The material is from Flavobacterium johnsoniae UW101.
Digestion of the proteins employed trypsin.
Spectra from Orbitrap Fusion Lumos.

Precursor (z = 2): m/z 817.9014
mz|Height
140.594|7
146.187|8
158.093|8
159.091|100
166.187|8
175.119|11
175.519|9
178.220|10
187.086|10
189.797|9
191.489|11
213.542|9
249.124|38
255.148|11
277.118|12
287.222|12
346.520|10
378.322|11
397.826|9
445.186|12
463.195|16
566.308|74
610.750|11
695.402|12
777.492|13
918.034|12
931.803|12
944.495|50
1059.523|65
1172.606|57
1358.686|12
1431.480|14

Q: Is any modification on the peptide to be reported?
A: No, there is none to report.

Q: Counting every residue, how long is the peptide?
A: Residue count: 12.

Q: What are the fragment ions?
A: y1 +R (175.119) | y4 +PFF (566.308) | y7 +SYK (944.495) | y8 +D (1059.523) | y9 +L (1172.606) | y10 +W (1358.686) | b2 +EF (277.118) | b3 +W (463.195) | y1-NH3 (158.093) | b3-H2O (445.186) | a2 (249.124) | immonium W (159.091)

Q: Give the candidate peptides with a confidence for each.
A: EFWLDSYKPFFR (99%)